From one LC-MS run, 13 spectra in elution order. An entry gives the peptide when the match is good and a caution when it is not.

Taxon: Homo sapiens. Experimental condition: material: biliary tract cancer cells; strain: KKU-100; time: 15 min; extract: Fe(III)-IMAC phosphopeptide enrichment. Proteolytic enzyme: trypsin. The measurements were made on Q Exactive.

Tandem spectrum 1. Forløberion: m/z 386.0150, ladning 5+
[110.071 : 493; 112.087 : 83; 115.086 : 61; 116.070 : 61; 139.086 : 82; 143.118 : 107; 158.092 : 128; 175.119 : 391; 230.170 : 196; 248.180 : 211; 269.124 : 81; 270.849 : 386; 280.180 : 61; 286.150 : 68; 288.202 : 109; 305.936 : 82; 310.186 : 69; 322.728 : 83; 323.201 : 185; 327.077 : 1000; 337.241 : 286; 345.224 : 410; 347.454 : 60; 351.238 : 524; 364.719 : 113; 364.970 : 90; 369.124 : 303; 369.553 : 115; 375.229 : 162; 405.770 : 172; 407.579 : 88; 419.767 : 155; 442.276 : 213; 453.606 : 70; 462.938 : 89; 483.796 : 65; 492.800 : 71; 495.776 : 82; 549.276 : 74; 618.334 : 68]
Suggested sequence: [TMT6plex]-K[TMT6plex]GGHERPPS[Phospho]PGLR
Reliability: firm
Peak labels:
b3++: 351.238
imm H: 110.071
y3: 345.224
y1: 175.119
y4: 442.276
whole tag: 230.170
b6+++: 375.229
b4++: 419.767
y1-NH3: 158.092
y2: 288.202
b7+++: 407.579
imm R-NH3: 112.087
b2++: 322.728
y9-H3PO4++: 495.776
ER internal: 286.150
b4+++: 280.180

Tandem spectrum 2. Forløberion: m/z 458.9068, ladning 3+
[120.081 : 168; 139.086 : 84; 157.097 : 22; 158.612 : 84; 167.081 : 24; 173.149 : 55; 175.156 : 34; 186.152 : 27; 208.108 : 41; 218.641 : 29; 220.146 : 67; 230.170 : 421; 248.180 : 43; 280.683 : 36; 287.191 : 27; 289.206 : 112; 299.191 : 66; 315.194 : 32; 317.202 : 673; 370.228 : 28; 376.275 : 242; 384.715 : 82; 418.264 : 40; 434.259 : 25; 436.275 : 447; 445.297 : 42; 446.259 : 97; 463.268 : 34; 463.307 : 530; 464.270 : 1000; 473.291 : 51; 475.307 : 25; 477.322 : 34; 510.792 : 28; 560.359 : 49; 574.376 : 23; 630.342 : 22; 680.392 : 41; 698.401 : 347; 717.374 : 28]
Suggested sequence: [TMT6plex]-SFPSS[Phospho]PSK[TMT6plex]
Reliability: good
Not ruled out: [TMT6plex]-SFPS[Phospho]SPSK[TMT6plex] [speculative]
The peaks do not settle the modification site.
Peak labels (first sequence):
b2: 464.270
b1: 317.202
y2: 463.307
a2: 436.275
whole tag: 230.170
y1: 376.275
imm F: 120.081
a1: 289.206
b2-H2O: 446.259
y3: 560.359
y2-H2O: 445.297
y3++: 280.683
y4-H3PO4++: 315.194
b5-H3PO4: 717.374
b4-H2O: 630.342

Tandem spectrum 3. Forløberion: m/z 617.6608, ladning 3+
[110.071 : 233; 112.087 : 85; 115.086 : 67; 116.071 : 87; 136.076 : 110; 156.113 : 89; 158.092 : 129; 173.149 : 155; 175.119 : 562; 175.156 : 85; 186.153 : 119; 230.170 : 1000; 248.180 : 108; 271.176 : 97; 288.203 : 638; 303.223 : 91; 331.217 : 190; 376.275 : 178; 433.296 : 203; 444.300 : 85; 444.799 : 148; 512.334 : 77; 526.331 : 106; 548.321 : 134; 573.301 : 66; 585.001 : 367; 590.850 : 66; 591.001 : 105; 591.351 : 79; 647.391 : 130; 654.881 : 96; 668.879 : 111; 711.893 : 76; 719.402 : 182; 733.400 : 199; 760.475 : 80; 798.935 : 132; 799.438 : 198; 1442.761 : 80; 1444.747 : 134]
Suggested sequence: [TMT6plex]-TLSK[TMT6plex]YES[Phospho]SEIR
Reliability: tentative
Not ruled out: [TMT6plex]-TLSK[TMT6plex]YESS[Phospho]EIR [tentative]
The peaks do not settle the modification site.
Peak labels (first sequence):
whole tag: 230.170
y2: 288.203
y1: 175.119
parent-H3PO4+++: 585.001
b9-H3PO4++: 733.400
b1: 331.217
b4++: 444.799
y1-NH3: 158.092
b8-H3PO4++: 668.879
imm Y: 136.076
b5++: 526.331
y2-NH3: 271.176
a1: 303.223
b2: 444.300
imm R-NH3: 112.087
b6++ isotope: 591.351
y10-H3PO4++: 711.893
b6++: 590.850
y5-H3PO4: 573.301

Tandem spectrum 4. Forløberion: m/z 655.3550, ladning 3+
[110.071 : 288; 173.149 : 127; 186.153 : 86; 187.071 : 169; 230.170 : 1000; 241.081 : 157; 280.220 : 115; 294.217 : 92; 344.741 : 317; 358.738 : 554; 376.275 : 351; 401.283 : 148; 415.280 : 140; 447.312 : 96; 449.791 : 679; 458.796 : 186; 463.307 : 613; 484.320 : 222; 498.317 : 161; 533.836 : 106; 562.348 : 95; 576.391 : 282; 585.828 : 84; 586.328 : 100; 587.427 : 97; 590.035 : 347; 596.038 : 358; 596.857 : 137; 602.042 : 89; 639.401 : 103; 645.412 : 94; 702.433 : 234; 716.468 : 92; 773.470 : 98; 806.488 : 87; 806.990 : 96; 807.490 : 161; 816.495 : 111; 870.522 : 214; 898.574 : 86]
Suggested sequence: [TMT6plex]-K[TMT6plex]ELS[Phospho]PAGS[Phospho]ISK[TMT6plex]
Reliability: firm
Peak labels:
whole tag: 230.170
b4-H3PO4++: 449.791
y2: 463.307
b2++: 358.738
y1: 376.275
y3: 576.391
y5-H3PO4: 702.433
y7-H3PO4: 870.522
b5-H3PO4++: 498.317
b3++: 415.280
b6-H3PO4++: 533.836
y6-H3PO4: 773.470
b1: 587.427
b7-H3PO4++: 562.348
y4-H3PO4: 645.412
b1++: 294.217
b2: 716.468
b4-H3PO4: 898.574

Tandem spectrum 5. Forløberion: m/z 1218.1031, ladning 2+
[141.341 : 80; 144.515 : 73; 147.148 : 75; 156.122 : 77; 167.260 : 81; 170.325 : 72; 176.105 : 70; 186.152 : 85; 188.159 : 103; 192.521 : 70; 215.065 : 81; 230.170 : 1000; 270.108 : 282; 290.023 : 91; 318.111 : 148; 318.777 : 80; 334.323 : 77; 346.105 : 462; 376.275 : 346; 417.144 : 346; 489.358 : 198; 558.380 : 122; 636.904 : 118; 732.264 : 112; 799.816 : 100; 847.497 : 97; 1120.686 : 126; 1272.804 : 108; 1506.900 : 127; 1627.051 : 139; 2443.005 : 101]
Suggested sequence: [Acetyl]-GDMANNSVAYSGVK[TMT6plex]NS[Phospho]LK[TMT6plex]
Reliability: fair
Not ruled out: [Acetyl]-GDMANNSVAYS[Phospho]GVK[TMT6plex]NSLK[TMT6plex] [speculative]
The peaks do not settle the modification site.
Peak labels (first sequence):
whole tag: 230.170
b3: 346.105
y1: 376.275
b4: 417.144
y2: 489.358
a3: 318.111
y10-H3PO4: 1506.900
y3-H3PO4: 558.380
b7: 732.264
y8-H3PO4: 1272.804
b2: 215.065

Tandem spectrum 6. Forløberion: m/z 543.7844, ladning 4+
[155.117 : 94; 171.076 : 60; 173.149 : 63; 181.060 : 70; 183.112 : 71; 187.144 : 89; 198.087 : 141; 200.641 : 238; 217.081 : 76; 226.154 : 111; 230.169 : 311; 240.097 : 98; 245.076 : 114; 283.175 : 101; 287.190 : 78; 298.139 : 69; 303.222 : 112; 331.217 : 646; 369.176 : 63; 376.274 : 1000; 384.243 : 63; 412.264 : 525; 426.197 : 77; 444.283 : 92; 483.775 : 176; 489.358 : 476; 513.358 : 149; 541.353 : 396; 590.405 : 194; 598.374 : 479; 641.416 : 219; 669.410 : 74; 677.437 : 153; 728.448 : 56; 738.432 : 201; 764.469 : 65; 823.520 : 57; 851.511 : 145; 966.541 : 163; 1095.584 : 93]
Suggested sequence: [TMT6plex]-TPLGAS[Phospho]LDEQSSSTLK[TMT6plex]
Reliability: firm
Peak labels:
y1: 376.274
b1: 331.217
b4: 598.374
y2: 489.358
b3: 541.353
whole tag: 230.169
a5: 641.416
b6-H3PO4: 738.432
y3: 590.405
b8-H3PO4: 966.541
y4: 677.437
a3: 513.358
DE internal: 245.076
a1: 303.222
b9-H3PO4: 1095.584
y3-NH3++: 287.190
DE-CO internal: 217.081
b5: 669.410
y5: 764.469

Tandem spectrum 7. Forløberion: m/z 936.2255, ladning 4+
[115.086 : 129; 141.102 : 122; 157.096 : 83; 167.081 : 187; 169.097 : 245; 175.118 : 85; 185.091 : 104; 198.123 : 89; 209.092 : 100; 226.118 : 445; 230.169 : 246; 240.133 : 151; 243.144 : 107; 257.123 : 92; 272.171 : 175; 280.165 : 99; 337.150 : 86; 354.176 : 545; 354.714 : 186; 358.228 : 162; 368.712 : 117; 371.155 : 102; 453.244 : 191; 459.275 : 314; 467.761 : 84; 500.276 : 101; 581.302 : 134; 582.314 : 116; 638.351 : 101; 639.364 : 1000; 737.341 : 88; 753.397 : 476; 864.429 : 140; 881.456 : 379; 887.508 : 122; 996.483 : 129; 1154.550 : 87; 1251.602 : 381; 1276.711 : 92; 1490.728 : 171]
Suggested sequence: [TMT6plex]-QTPT[Phospho]PPTTQLPQQVQPSLPAAPSADQPQQQPR
Reliability: good
Peak labels:
b4-H3PO4: 639.364
PQQ internal: 354.176
y6: 753.397
PQ internal: 226.118
y11: 1251.602
y7: 881.456
b2: 459.275
whole tag: 230.169
PA internal: 169.097
PQQV internal: 453.244
PS-H2O internal: 167.081
y2: 272.171
y14: 1490.728
b1: 358.228
PAA internal: 240.133
y7-NH3: 864.429
PQQVQ internal: 581.302
y8: 996.483
PA-CO internal: 141.102
PS internal: 185.091
PSAD internal: 371.155
PPTTQL internal: 638.351
QQ internal: 257.123
b10-H3PO4: 1276.711
PQ-CO internal: 198.123
b4: 737.341
y10: 1154.550
y1: 175.118
PS-CO internal: 157.096

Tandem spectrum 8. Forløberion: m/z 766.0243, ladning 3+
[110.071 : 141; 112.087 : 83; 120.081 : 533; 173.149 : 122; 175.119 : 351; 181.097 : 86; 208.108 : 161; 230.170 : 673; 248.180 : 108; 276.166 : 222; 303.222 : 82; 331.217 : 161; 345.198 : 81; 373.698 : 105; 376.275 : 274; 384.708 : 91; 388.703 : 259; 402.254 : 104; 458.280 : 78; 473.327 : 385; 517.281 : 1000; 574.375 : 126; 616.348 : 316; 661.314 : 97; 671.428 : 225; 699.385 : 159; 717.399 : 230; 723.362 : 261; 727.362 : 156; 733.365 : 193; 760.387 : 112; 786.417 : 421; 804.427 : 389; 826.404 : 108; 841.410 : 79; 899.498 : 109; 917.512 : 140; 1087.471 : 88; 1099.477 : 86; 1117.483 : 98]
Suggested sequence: [TMT6plex]-TADVTSLFGGEDTS[Phospho]RSSTR
Reliability: speculative
Not ruled out: [TMT6plex]-TADVTSLFGGEDTSRSS[Phospho]TR [speculative]; [TMT6plex]-TADVTSLFGGEDT[Phospho]SRSSTR [speculative]; [TMT6plex]-TADVTSLFGGEDTSRS[Phospho]STR [speculative]
The peaks do not settle the modification site.
Peak labels (first sequence):
b3: 517.281
whole tag: 230.170
imm F: 120.081
b6-H2O: 786.417
b6: 804.427
y1: 175.119
b4: 616.348
y7-H3PO4++: 388.703
b5: 717.399
y2: 276.166
parent-H3PO4+++: 733.365
b1: 331.217
b5-H2O: 699.385
b7: 917.512
b7-H2O: 899.498
b2: 402.254
imm R-NH3: 112.087
a1: 303.222
y16-H3PO4++: 841.410

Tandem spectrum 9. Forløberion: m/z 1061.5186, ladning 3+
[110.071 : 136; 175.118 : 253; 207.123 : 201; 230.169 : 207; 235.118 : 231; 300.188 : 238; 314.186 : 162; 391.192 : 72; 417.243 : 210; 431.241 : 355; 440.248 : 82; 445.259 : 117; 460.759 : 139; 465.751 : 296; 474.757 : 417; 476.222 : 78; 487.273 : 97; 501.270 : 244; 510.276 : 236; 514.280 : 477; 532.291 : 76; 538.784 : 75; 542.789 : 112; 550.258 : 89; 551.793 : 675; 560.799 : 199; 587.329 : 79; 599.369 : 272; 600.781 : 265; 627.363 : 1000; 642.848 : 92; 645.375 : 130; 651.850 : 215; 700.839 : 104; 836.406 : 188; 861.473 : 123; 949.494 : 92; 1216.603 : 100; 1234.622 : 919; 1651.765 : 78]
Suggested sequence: [TMT6plex]-SQSLPHS[Phospho]ATVTLGGTSDPSTLSSSALSER
Reliability: good
Peak labels:
b4-H2O: 627.363
y12: 1234.622
b3-H2O: 514.280
b7-H3PO4++: 474.757
b6-H2O++: 431.241
b9-H2O++: 600.781
y1: 175.118
b8-H3PO4++: 510.276
PH internal: 235.118
whole tag: 230.169
PH-CO internal: 207.123
b9-H3PO4++: 560.799
y8: 836.406
imm H: 110.071
b4: 645.375
b6-H2O: 861.473
b2: 445.259
b11-H2O++: 700.839
y12-H2O: 1216.603
y9: 949.494
b8-H2O++: 550.258
b6++: 440.248
y17: 1651.765
b3: 532.291
y3: 391.192

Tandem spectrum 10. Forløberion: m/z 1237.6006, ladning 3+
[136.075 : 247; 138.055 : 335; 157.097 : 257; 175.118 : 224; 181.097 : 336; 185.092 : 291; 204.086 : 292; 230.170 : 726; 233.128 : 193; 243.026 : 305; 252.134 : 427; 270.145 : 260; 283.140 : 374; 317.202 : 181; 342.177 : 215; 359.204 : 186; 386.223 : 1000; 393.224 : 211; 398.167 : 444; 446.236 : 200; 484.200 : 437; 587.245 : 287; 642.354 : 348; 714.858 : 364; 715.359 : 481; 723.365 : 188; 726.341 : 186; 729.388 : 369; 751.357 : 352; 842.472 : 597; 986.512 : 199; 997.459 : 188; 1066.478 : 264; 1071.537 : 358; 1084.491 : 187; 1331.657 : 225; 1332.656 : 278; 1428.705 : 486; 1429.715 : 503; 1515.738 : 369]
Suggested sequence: [TMT6plex]-SS[Phospho]PGLYTSPGQDSLQPTAVSPPYGGDISPVSPSR
Reliability: good
Peak labels:
b2-H3PO4: 386.223
whole tag: 230.170
y8: 842.472
y14 isotope: 1429.715
y14: 1428.705
y14++ isotope: 715.359
PGQD internal: 398.167
b2: 484.200
PTA-H2O internal: 252.134
PGQ internal: 283.140
y7: 729.388
y15: 1515.738
y14++: 714.858
y11: 1071.537
b5: 751.357
y6: 642.354
SP internal: 185.092
PPYGGD internal: 587.245
y13 isotope: 1332.656
PTA internal: 270.145
SP-CO internal: 157.097
imm Y: 136.075
y13: 1331.657
y1: 175.118
y3-NH3: 342.177
y4: 446.236
b7-H2O: 997.459
a5: 723.365
b8-H2O: 1084.491
y3: 359.204
b1: 317.202

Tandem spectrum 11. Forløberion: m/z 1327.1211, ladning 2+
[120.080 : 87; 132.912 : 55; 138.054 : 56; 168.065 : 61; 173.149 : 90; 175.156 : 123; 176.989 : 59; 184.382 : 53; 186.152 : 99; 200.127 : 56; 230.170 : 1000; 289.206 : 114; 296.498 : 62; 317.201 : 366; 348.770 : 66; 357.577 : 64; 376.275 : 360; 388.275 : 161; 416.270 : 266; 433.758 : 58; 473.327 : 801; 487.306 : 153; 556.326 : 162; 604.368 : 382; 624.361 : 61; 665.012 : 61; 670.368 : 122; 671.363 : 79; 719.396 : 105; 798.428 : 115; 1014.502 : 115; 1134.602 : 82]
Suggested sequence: [TMT6plex]-SVAS[Phospho]NQSEMEFSSLQDMPK[TMT6plex]
Reliability: good
Not ruled out: [TMT6plex]-SVASNQS[Phospho]EMEFSSLQDMPK[TMT6plex] [speculative]
The peaks do not settle the modification site.
Peak labels (first sequence):
whole tag: 230.170
y2: 473.327
y3: 604.368
b1: 317.201
y1: 376.275
b2: 416.270
b4-H3PO4: 556.326
a2: 388.275
b3: 487.306
b5-H3PO4: 670.368
b6-H3PO4: 798.428
b8-H3PO4: 1014.502
a1: 289.206
y4: 719.396
imm F: 120.080
y8: 1134.602

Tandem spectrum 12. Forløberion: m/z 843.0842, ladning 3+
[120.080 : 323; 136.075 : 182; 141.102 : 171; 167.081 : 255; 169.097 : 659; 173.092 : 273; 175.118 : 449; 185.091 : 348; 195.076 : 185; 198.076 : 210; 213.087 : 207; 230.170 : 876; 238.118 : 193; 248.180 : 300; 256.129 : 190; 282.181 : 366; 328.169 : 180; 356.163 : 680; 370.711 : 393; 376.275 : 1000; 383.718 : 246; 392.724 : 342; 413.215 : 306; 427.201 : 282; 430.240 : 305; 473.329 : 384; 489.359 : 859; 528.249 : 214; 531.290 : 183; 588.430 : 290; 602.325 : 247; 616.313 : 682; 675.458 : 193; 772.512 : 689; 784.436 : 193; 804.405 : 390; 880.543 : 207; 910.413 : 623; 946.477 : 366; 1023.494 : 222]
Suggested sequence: [TMT6plex]-TDTS[Phospho]PVLETAGTVAAMAATPSAR
Reliability: fair
Not ruled out: [TMT6plex]-TDT[Phospho]SPVLETAGTVAAMAATPSAR [speculative]
The peaks do not settle the modification site.
Peak labels (first sequence):
whole tag: 230.170
b4-H3PO4: 616.313
b6: 910.413
y1: 175.118
y8: 804.405
y10: 946.477
y4-NH3: 413.215
y4: 430.240
y6: 602.325
b7: 1023.494
PSA-H2O internal: 238.118
PSA internal: 256.129
y5: 531.290

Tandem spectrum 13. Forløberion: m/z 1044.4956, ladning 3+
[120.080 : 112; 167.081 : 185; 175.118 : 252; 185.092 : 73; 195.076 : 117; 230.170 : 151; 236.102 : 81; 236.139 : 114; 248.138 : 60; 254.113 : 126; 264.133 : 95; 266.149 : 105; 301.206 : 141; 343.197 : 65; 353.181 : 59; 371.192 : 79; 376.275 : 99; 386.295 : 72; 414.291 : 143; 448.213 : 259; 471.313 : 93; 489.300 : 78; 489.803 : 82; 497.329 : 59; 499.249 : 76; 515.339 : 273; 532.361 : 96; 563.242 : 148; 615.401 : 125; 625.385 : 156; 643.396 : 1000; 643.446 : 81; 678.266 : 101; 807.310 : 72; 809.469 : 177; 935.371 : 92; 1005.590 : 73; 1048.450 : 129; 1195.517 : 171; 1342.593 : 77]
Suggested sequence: [TMT6plex]-ALTQPS[Phospho]PVSTPSSVQFFLQEDDSADR
Reliability: good
Peak labels:
b4: 643.396
b3: 515.339
y4: 448.213
y1: 175.118
PS-H2O internal: 167.081
b6-H3PO4: 809.469
y10: 1195.517
b4-H2O: 625.385
whole tag: 230.170
y5: 563.242
b2: 414.291
b1: 301.206
y9: 1048.450
a4: 615.401
imm F: 120.080
y6: 678.266
y8: 935.371
LQE internal: 371.192
y11: 1342.593
PSSVQ internal: 499.249
b8-H3PO4: 1005.590
PS internal: 185.092
y7: 807.310
a2: 386.295
LTQ internal: 343.197
b3-H2O: 497.329
LQE-H2O internal: 353.181